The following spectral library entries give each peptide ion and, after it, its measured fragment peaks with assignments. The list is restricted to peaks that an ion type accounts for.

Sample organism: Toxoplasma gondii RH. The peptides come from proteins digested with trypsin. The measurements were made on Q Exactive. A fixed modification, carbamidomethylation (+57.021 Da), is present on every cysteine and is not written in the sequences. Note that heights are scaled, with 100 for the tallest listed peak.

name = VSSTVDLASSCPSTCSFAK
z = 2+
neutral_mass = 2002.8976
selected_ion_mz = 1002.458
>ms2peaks
147.113	12% = y1
159.113	7% = a2
171.076	8% = ST-H2O internal
187.109	14% = b2
189.087	6% = ST internal
201.123	10% = y2-NH3
218.150	10% = y2
256.131	10% = b3-H2O
300.154	9% = DLA internal
316.152	13% = TVD internal
328.186	9% = VDL internal
357.177	40% = b4-H2O
365.218	8% = y3
375.189	13% = b4
399.223	9% = VDLA internal
403.181	12% = STVD internal
452.250	17% = y4
456.244	7% = b5-H2O
589.283	9% = b6
612.283	23% = y5
684.355	6% = b7-H2O
713.330	20% = y6
879.401	6% = y8-H2O
897.415	100% = y8
1040.416	5% = y9-NH3
1057.447	34% = y9
1144.478	37% = y10
1213.492	7% = y11-H2O
1231.511	89% = y11
1302.550	75% = y12
1415.639	25% = y13
1530.662	41% = y14
1629.728	7% = y15
ID confidence: 99%

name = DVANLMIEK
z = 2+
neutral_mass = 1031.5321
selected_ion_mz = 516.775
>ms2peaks
72.081	79% = imm. V
84.045	13% = imm. E-H2O
84.081	51% = imm. K-NH3
86.097	61% = imm. L/I
87.055	4% = imm. N
88.039	7% = a1
102.055	7% = imm. E
104.053	6% = imm. M
129.102	100% = y1-H2O
130.087	7% = y1-NH3
147.113	12% = y1
187.108	97% = a2
215.103	18% = b2
258.145	10% = a3
276.157	7% = y2
299.171	17% = ANL internal
359.174	4% = NLM internal
389.239	8% = y3
430.213	5% = ANLM internal
520.281	5% = y4
633.363	5% = y5
818.446	7% = y7
ID confidence: 99%

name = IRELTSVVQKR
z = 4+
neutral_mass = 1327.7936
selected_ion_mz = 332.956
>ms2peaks
102.055	14% = imm. E
159.113	64% = SV-CO internal
161.092	12% = TS-CO internal
175.119	43% = y1
187.108	13% = SV internal
189.087	10% = TS internal
253.166	40% = b2-NH3
265.674	11% = y4^2
270.193	25% = b2
286.189	5% = y2-NH3
303.214	20% = y2
315.210	5% = y5^2
358.726	12% = y6^2
371.241	51% = a3
399.236	51% = b3
414.247	9% = y3-NH3
431.273	58% = y3
484.326	12% = a4
512.321	16% = b4
513.316	14% = y4-NH3
530.342	100% = y4
629.408	22% = y5
716.444	9% = y6
ID confidence: 99%